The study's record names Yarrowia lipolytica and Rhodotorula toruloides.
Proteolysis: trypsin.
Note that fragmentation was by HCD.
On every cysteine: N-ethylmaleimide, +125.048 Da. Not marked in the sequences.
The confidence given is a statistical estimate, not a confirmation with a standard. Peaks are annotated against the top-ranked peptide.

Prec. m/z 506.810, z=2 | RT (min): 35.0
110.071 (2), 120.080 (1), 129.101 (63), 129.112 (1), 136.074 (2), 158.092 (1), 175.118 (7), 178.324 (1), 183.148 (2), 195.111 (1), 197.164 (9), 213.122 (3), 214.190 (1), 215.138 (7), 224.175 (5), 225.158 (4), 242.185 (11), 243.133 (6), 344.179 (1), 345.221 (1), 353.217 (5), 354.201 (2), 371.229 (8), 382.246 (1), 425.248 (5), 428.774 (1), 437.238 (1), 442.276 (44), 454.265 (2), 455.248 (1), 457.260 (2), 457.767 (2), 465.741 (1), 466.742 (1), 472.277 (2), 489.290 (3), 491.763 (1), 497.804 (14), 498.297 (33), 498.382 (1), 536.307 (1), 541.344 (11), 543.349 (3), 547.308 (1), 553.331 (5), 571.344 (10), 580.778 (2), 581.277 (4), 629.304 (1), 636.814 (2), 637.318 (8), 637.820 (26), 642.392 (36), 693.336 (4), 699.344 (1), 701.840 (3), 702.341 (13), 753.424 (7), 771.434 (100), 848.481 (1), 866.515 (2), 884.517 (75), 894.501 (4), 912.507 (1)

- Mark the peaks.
  175.118 → y1
345.221 → y3
442.276 → y4
541.344 → y5
642.392 → y6
771.434 → y7
884.517 → y8
242.185 → b2
371.229 → b3
472.277 → b4
571.344 → b5
158.092 → y1-17
425.248 → y4-17
753.424 → y7-18
866.515 → y8-18
224.175 → b2-18
225.158 → b2-17
353.217 → b3-18
354.201 → b3-17
454.265 → b4-18
455.248 → b4-17
553.331 → b5-18
214.190 → a2
543.349 → a5
497.804 → parent-18^2+
498.297 → parent-17^2+
215.138 → internal-LE-28
243.133 → internal-LE
344.179 → internal-LET
129.112 → immonium R

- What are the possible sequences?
  KLETVPLGR 99%

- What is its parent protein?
  RHTO0S01e12068g1_1 (RHTO0S_01e12068g, A0A061AEM2, Rhodotorula toruloides), residues 205 to 213; the same sequence is also encoded elsewhere (other genes: 2).

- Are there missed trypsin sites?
  Missed cleavages: 1; C-terminal to K1.

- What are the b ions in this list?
  b2, b3, b4 and b5.

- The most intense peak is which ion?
  m/z 771.434: y7, the last 7 residues (ETVPLGR), charge 1+.